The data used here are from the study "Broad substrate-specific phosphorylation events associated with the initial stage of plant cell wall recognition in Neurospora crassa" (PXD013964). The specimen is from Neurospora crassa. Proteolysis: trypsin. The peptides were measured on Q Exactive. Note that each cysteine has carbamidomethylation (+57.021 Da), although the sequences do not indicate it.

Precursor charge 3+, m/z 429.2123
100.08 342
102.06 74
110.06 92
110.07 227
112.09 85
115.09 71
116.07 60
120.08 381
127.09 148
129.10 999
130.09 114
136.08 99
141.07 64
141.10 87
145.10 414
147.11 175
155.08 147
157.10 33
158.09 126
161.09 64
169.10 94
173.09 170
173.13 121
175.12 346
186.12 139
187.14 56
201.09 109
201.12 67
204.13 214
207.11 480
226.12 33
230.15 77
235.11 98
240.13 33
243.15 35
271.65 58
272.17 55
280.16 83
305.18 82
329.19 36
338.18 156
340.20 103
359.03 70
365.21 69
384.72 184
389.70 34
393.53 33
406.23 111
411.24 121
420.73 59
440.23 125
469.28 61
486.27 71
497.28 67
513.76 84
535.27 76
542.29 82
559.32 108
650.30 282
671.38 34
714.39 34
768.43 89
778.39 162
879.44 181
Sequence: ATSFTKDETTGK
Probability correct: 99%
Formula: C54H88N14O22
Precursor mass error: -3.6 ppm
Cleavages seen: 10 of 11
From protein: glutamine--tRNA ligase (NCU07926, Q7S9Z2)
Taxon: Neurospora crassa
Assignments:
147.11: y1
204.13: y2
305.18: y3
406.23: y4
535.27: y5
650.30: y6
778.39: y7
389.70: y7++
879.44: y8
440.23: y8++
513.76: y9++
173.09: b2
129.10: y1-H2O
130.09: y1-NH3
186.12: y2-H2O
155.08: b2-H2O
145.10: a2
102.06: Imm-E
120.08: Imm-F